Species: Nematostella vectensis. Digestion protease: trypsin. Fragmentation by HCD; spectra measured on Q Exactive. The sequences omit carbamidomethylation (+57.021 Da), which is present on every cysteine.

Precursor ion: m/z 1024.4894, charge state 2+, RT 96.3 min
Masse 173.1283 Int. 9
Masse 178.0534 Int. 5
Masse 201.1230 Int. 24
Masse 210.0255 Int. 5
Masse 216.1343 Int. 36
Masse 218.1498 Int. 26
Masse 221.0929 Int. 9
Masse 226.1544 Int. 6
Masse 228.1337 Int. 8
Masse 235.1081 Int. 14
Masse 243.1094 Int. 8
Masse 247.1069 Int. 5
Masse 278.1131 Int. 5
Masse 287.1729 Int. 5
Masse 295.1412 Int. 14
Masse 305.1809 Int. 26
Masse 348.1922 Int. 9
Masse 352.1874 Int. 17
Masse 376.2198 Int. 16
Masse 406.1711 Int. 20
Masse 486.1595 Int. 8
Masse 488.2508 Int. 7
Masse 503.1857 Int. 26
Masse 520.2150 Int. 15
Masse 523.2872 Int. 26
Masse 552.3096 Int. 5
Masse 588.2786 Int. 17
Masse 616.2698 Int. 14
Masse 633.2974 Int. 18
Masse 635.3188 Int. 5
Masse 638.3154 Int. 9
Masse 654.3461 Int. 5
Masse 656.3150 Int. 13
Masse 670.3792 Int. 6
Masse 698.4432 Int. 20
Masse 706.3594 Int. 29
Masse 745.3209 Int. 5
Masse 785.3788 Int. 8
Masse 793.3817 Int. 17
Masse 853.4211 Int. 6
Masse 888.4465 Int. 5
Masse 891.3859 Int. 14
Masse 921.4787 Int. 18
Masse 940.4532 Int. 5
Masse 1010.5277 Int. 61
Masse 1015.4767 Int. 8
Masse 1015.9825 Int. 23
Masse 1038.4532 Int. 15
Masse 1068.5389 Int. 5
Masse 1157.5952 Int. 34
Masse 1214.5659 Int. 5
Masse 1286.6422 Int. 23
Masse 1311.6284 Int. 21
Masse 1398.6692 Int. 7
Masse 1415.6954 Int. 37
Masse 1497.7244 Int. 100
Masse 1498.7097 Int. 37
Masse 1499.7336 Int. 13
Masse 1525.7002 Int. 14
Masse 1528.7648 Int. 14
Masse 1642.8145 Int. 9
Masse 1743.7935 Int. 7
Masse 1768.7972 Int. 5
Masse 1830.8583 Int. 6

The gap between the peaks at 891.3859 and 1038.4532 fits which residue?
The gap comes to 147.0673. The residue that fits is phenylalanine (F), residue mass 147.0684.

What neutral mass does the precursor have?
With 1.00728 as the proton mass, (m/z − 1.00728) × 2 = 2046.964 Da.

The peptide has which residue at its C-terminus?
That is alanine (A).

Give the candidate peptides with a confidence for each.
YGGQNLEEFPKFDFASKA (confident)

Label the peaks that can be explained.
y2-NH3+	201.1230
SK internal	216.1343
y2+	218.1498
b2+	221.0929
PK internal	226.1544
NL internal	228.1337
QN internal	243.1094
b3+	278.1131
y3-H2O+	287.1729
y3+	305.1809
y4+	376.2198
b4+	406.1711
PKFD internal	488.2508
b5-NH3+	503.1857
b5+	520.2150
y5+	523.2872
b6-NH3+	616.2698
b6+	633.2974
y11-NH3++	635.3188
y6+	638.3154
PKFDFA internal	706.3594
b7-NH3+	745.3209
y7+	785.3788
b8+	891.3859
y9+	1010.5277
parent-H2O++	1015.4767
parent-NH3++	1015.9825
b9+	1038.4532
y10+	1157.5952
y11+	1286.6422
y12-NH3+	1398.6692
y12+	1415.6954
b13+	1525.7002
y13+	1528.7648
y14+	1642.8145
b15+	1743.7935
b16+	1830.8583

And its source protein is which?
ATP synthase-coupling factor 6, mitochondrial (NEMVEDRAFT_v1g248032, A7SY16), residues 85 to 102.